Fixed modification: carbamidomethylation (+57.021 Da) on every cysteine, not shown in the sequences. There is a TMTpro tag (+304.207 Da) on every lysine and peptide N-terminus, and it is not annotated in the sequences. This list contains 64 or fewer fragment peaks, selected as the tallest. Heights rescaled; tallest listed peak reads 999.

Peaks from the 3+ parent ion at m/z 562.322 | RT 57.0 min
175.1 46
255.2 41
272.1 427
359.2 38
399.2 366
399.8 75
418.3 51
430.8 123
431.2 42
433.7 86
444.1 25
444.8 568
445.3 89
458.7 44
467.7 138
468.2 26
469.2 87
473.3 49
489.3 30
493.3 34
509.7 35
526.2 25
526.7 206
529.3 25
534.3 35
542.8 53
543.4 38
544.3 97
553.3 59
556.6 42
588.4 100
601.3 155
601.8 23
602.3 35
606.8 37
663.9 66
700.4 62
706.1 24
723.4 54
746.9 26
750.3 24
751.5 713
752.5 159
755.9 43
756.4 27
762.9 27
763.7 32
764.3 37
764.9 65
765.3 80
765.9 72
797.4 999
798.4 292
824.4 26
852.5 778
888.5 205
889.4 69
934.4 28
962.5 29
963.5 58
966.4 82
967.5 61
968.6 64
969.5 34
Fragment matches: y1 +R at 175.1; y3 +PS at 359.2; y4 +N at 473.3; y5 +Q at 601.3; y6 +V at 700.4; y7 +P at 797.4; y7++ at 399.2; y8 +H at 934.4; y8++ at 467.7; b1 +I at 418.3; b3 +GL at 588.4; b4 +Y at 751.5; b5 +H at 888.5; b5++ at 444.8; b6++ +P at 493.3; b8++ +VQ at 606.8; b9++ +N at 663.9; b4 isotope at 752.5; y7 isotope at 798.4; b5 isotope at 889.4
Top candidate: IGLYHPVQNPSR
P(correct): 0.98
Elemental formula: C70[13C]7H122N20[15N]2O20
Calculated mass: 1683.9381 Da
Cleavages seen: 9 of 11
Protein match: Small ribosomal subunit protein bS16 (rpsP, A0A291QH74)
Species: Streptomyces formicae
Precursor neutral mass: 1683.944 Da
Cleavage: one end was not made by the enzyme
Order not shown by the fragments: G2-L3, P10-S11

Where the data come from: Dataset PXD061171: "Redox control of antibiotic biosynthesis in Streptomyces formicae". The sample analysed here came from Streptomyces formicae. Sample details: material: whole-cell biomass; medium: SFM agar; time: 5 days growth. For digestion, trypsin was used. MS instrument: Orbitrap Eclipse | fragmentation: CID. Expect fragment mass errors of up to 0.5 m/z.